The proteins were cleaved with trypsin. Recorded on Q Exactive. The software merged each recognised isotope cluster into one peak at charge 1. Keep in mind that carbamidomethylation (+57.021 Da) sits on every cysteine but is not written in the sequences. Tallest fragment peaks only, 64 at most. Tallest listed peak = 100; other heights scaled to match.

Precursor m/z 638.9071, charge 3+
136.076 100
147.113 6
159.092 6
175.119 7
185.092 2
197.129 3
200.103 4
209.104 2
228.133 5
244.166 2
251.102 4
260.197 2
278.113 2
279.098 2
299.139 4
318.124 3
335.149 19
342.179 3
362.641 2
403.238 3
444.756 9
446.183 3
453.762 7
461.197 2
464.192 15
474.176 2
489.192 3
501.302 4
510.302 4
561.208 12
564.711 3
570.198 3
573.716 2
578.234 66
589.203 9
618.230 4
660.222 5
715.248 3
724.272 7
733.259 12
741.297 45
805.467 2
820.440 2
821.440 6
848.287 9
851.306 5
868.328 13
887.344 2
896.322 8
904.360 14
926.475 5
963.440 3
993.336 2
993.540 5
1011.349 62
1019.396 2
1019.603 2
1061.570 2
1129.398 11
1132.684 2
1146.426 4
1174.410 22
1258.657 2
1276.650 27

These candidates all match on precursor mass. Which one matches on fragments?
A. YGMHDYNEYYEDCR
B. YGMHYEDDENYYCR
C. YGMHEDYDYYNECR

Answer: C
In terms of matched b and y ions, the counts are 4 for A, 7 for B and 13 for C.

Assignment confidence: 99%
Identified fragments:
136.076: Y immonium
175.119: y1
251.102: internal DY-CO
278.113: internal YN
279.098: internal DY
318.124: y2-NH3
335.149: y2
362.641: y5-NH3^2
446.183: y3-H2O
461.197: a4
464.192: y3
489.192: b4
561.208: y4-NH3
578.234: y4
618.230: b5
715.248: b6-H2O
724.272: y5-NH3
733.259: b6
741.297: y5
868.328: a7
896.322: b7
904.360: y6
993.336: b8-H2O
1011.349: b8
1019.396: y7
1174.410: b9